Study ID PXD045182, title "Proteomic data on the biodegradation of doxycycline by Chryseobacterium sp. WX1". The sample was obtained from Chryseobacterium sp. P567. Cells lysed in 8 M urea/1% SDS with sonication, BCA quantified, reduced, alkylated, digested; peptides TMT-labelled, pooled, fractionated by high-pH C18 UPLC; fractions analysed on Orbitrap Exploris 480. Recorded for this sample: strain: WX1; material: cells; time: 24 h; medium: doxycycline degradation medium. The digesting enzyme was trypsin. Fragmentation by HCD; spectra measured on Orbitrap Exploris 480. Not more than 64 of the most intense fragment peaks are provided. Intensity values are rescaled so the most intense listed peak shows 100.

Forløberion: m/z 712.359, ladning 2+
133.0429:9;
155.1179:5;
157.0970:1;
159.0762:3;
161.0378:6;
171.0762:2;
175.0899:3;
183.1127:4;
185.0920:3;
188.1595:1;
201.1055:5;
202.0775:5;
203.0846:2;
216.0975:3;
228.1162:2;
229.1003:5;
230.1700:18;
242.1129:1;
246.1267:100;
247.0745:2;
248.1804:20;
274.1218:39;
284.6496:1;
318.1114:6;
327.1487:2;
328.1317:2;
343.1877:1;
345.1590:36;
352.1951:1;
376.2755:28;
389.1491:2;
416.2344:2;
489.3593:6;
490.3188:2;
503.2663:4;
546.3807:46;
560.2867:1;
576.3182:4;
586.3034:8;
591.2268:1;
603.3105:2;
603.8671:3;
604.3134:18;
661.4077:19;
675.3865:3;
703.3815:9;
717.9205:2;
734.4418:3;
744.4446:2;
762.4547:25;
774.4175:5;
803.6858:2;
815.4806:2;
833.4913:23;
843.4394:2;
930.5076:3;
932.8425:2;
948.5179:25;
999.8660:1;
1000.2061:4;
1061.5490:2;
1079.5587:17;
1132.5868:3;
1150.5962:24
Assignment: C[Carbamidomethyl]IAMDATDGLK[TMT6plex] 99%
PTMs: carbamidomethylation on C1 and a TMT 6/10/11-plex tag on K11; Chemical formula: C56[13C]4H103N14[15N]O20S2; Calculated monoisotopic mass: 1422.7050 Da; Cleavages seen: 9 of 10; Residues whose order the peaks leave open: C1-I2
Fragment assignments:
133.04 → a1
175.09 → int(AM-28)
203.08 → int(AM)
230.17 → whole tag
246.13 → a2
247.07 → int(MD)
274.12 → b2
318.11 → int(AMD)
327.15 → b3-18
345.16 → b3
376.28 → y1
389.15 → int(AMDA)
489.36 → y2
546.38 → y3
591.23 → b5
661.41 → y4
744.44 → y5-18
762.45 → y5
815.48 → y6-18
833.49 → y6
930.51 → y7-18
948.52 → y7
1061.55 → y8-18
1079.56 → y8
1132.59 → y9-18
1150.60 → y9